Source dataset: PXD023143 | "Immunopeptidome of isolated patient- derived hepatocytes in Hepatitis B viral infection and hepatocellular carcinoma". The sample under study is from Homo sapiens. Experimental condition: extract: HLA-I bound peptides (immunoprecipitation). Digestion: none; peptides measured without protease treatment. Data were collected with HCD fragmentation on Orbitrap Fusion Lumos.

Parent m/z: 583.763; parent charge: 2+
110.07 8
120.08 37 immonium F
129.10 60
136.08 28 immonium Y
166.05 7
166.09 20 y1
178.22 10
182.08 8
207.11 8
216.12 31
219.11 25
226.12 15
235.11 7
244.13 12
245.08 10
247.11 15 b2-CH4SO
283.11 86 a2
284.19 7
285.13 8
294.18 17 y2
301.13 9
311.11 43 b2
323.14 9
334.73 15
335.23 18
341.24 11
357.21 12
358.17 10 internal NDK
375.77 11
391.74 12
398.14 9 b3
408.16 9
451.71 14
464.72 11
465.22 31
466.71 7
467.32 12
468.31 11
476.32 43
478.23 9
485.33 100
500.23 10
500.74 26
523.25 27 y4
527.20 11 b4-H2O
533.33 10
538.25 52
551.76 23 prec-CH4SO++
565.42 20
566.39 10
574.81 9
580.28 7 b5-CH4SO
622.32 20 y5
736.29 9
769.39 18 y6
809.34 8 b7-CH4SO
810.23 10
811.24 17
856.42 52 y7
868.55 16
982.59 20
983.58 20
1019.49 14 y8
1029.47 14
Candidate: M(ox)YSFVNDKF
Confidence: firm
Other candidates: n/a
Modifications: oxidation on M1
Theoretical neutral mass: 1165.5114 Da
Backbone bonds with an ion: 7 of 8
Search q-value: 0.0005
Residues whose order the peaks leave open: N6-D7